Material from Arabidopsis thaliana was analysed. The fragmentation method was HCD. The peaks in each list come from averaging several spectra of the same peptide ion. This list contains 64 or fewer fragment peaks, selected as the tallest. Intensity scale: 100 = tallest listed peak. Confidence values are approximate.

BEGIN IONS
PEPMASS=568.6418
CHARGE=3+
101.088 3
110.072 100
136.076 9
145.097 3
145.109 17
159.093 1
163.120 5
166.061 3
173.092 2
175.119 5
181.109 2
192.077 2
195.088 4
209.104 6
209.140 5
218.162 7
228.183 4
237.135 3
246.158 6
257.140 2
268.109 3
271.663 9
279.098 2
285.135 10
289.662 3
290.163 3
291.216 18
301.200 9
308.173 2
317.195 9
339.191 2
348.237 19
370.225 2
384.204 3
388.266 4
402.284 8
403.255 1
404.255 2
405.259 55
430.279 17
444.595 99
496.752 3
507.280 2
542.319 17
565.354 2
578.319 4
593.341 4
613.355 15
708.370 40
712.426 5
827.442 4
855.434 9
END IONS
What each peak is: 291.22 is y1 +K(itraq4); 348.24 is y2 +G; 405.26 is y3 +G; 542.32 is y4 +H; 271.66 is y4^2+; 613.36 is y5 +A; 712.43 is y6 +V; 246.16 is b1 +(itraq4)-T; 317.20 is b2 +A; 430.28 is b3 +L; 593.34 is b4 +Y; 708.37 is b5 +D; 855.43 is b6 +F; 496.75 is b7^2+ +H; 218.16 is a1; 402.28 is a3; 565.35 is a4; 827.44 is a6; 181.11 is AH-28 internal; 195.09 is HG internal; 209.10 is AH internal; 209.14 is HV-28 internal; 237.14 is HV internal; 257.14 is FH-28 internal; 279.10 is YD internal; 285.14 is FH internal; 308.17 is HVA internal; 384.20 is FHV internal; 110.07 is imm H; 136.08 is imm Y; 145.11 is whole tag
ID: (itraq4)-TALYDFHVAHGGK(itraq4), 0.99
Chemical formula: C73[13C]6H118N20[15N]2O20
Calculated mass: 1702.9035 Da
Residues whose order the peaks leave open: none